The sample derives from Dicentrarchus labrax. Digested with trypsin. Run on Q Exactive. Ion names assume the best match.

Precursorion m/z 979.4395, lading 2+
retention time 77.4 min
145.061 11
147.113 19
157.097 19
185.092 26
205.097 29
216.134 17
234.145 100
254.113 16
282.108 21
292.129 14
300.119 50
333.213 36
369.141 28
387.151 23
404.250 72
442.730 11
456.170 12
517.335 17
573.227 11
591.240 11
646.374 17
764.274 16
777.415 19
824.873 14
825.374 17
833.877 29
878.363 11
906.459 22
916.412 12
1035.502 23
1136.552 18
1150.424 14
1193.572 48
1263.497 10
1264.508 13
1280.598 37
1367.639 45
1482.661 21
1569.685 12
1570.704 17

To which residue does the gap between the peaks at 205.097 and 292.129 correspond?
A residue mass of 87.032, that of serine (S), matches the observed gap of 87.032.

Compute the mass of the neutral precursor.
By the relation M = (m/z − 1.00728) × 2, M is 1956.864 Da.

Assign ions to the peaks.
145.061 is int. GS; 147.113 is y1; 157.097 is int. SP-CO; 185.092 is int. SP; 205.097 is b2; 216.134 is y2-H2O; 234.145 is y2; 282.108 is int. PSD-H2O; 292.129 is b3; 300.119 is int. PSD; 333.213 is y3; 387.151 is int. SPSD; 404.250 is y4; 517.335 is y5; 573.227 is b6-H2O; 591.240 is b6; 646.374 is y6; 777.415 is y7; 824.873 is y16-H2O++; 825.374 is y16-H2O++ 13C; 833.877 is y16++; 906.459 is y8; 1035.502 is y9; 1136.552 is y10; 1193.572 is y11; 1280.598 is y12; 1367.639 is y13; 1482.661 is y14; 1569.685 is y15

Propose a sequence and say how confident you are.
- FGSPSDSSGTEEMEIAVSK | secure, 99%

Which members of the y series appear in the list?
y1, y2, y3, y4, y5, y6, y7, y8, y9, y10, y11, y12, y13, y14, y15 and y16.

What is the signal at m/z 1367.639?
Assignment for m/z 1367.639: y13, i.e. the last 13 residues (SSGTEEMEIAVSK), charge 1+.

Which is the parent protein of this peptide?
non-specific serine/threonine protein kinase (A0A8P4KN27), residues 180 to 198; the same sequence is also encoded elsewhere (other genes: 5).